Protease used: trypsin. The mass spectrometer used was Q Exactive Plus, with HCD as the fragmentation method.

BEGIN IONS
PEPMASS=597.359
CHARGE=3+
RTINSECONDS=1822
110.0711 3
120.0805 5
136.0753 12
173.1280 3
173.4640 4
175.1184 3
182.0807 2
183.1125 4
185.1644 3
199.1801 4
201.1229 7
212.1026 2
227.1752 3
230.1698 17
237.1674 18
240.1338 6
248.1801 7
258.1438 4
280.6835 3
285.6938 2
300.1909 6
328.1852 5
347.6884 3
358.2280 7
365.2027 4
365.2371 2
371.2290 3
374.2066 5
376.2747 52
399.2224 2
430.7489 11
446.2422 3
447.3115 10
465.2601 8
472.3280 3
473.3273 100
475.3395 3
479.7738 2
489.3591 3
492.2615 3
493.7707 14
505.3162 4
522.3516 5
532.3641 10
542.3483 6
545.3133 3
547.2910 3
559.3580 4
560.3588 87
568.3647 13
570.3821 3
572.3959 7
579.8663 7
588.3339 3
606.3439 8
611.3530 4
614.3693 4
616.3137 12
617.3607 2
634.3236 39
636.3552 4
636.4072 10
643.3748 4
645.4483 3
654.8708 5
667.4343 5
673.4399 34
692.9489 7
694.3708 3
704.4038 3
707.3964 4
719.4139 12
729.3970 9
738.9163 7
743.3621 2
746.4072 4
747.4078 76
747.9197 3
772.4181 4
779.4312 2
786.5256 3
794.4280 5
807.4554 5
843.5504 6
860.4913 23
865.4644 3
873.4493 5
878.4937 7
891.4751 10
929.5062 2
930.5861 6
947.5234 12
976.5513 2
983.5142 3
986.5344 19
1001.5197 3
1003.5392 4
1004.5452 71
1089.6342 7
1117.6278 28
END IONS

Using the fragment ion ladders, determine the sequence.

The precursor ion at m/z 597.359 carries charge 3+, so its neutral mass is 1789.055 Da.

Reading from the C-terminal end, the y series starts at water plus a proton (19.018):
y1 376.2747: +357.2569 = K(+229.16)
y2 473.3273: +97.0526 = P
y3 560.3588: +87.0315 = S
y4 673.4399: +113.0811 = L/I
y5 786.5256: +113.0857 = L/I
y6 843.5504: +57.0248 = G
y7 930.5861: +87.0357 = S
Subtract the last y ion from the whole peptide (MH+): 859.48 = a gap of unknown composition

Start at 1.007 (a proton) and follow the b series from the N-terminus:
b2 446.2422: +445.2349 = maybe D + T, or E + S, after taking off the terminal +229.16; order not shown
b3 547.2910: +101.0488 = T
b4 634.3236: +87.0326 = S
b5 747.4078: +113.0842 = L/I
b6 860.4913: +113.0835 = L/I
b7 947.5234: +87.0321 = S
b8 1004.5452: +57.0218 = G
b9 1117.6278: +113.0826 = L/I

That gives [445.2349 Da]TSLLSGLLSPK[TMT6plex]; these steps do not settle the rest. I and L are not distinguished.

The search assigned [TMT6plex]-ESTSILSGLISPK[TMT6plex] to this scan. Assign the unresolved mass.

Gap 445.2349 -> [TMT6plex]-ES (445.238)
Calculated mass 1789.060 Da; observed 1789.055 Da.

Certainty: very strong
Marked peaks: 376.2747 is y1, 473.3273 is y2, 237.1674 is y2++, 560.3588 is y3, 280.6835 is y3++, 673.4399 is y4, 786.5256 is y5, 843.5504 is y6, 930.5861 is y7, 446.2422 is b2, 547.2910 is b3, 634.3236 is b4, 747.4078 is b5, 860.4913 is b6, 947.5234 is b7, 1004.5452 is b8, 1117.6278 is b9, 542.3483 is y3-H2O, 616.3137 is b4-H2O, 729.3970 is b5-H2O, 929.5062 is b7-H2O, 986.5344 is b8-H2O, 719.4139 is a5, 976.5513 is a8, 1089.6342 is a9, 173.1280 is int SI-CO, 183.1125 is int SI-H2O, 199.1801 is int IL-CO, 201.1229 is int SI, 227.1752 is int IL, 240.1338 is int LSG-H2O, 258.1438 is int LSG, 371.2290 is int ILSG, 230.1698 is cleaved tag